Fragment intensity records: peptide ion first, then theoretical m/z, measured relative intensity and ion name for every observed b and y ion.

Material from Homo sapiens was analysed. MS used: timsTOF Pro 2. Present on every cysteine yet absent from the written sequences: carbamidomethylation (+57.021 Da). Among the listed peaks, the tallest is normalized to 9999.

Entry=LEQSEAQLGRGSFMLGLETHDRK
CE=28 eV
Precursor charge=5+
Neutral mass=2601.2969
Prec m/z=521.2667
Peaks
mz=534.793 i=9999 label=y(9)^2+
mz=371.193 i=9916 label=b(3)
mz=478.251 i=9916 label=y(8)^2+
mz=243.134 i=9330 label=b(2)
mz=909.464 i=8417 label=b(17)^2+
mz=555.300 i=7582 label=y(4)
mz=418.241 i=6415 label=y(3)
mz=656.347 i=5082 label=y(5)
mz=658.304 i=5000 label=b(6)
mz=785.390 i=3750 label=y(6)
mz=955.496 i=3415 label=y(8)
mz=702.349 i=2250 label=b(13)^2+
mz=587.267 i=1083 label=b(5)
//

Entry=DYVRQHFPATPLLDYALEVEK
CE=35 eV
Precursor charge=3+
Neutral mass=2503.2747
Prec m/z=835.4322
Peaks
mz=695.877 i=9999 label=y(12)^2+
mz=769.909 i=9423 label=b(13)^2+
mz=522.257 i=8940 label=b(8)^2+
mz=608.299 i=8651 label=b(10)^2+
mz=617.350 i=7548 label=y(5)
mz=504.266 i=7499 label=y(4)
mz=400.196 i=7309 label=b(6)^2+
mz=645.353 i=6972 label=y(11)^2+
mz=1065.536 i=6010 label=b(18)^2+
mz=473.730 i=5673 label=b(7)^2+
mz=946.453 i=5288 label=b(7)
mz=713.367 i=5239 label=b(12)^2+
mz=799.385 i=5239 label=b(6)
mz=779.922 i=4760 label=y(14)^2+
mz=827.423 i=4760 label=b(14)^2+
mz=557.775 i=4567 label=b(9)^2+
mz=1179.592 i=4375 label=b(20)^2+
mz=656.825 i=4231 label=b(11)^2+
mz=1064.065 i=3798 label=y(18)^2+
mz=1215.591 i=3654 label=b(10)
mz=276.155 i=3557 label=y(2)
mz=1289.699 i=3557 label=y(11)
mz=908.954 i=3413 label=b(15)^2+
mz=1114.543 i=3413 label=b(9)
mz=966.478 i=3174 label=y(8)
mz=1192.646 i=3125 label=y(10)
mz=1390.746 i=2595 label=y(12)
mz=375.224 i=2500 label=y(3)
mz=688.388 i=2356 label=y(6)
mz=851.451 i=2307 label=y(7)
mz=1079.562 i=2212 label=y(9)
mz=1425.727 i=1682 label=b(12)
//

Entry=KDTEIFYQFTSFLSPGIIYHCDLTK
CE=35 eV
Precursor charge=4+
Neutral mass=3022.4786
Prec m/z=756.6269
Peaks
mz=586.785 i=9999 label=b(9)^2+
mz=702.353 i=7685 label=y(12)^2+
mz=926.469 i=6000 label=y(16)^2+
mz=897.435 i=5751 label=b(7)
mz=875.945 i=5624 label=y(15)^2+
mz=658.837 i=5561 label=y(11)^2+
mz=734.372 i=5185 label=b(6)
mz=587.304 i=5126 label=b(5)
mz=1000.003 i=4875 label=y(17)^2+
mz=758.895 i=4812 label=y(13)^2+
mz=513.251 i=4751 label=b(8)^2+
mz=754.359 i=4751 label=b(12)^2+
mz=1219.614 i=4624 label=y(10)
mz=936.424 i=4563 label=y(7)
mz=1025.494 i=4375 label=b(8)
mz=773.361 i=2624 label=y(6)
mz=1172.562 i=1750 label=b(9)
mz=1316.667 i=1500 label=y(11)
//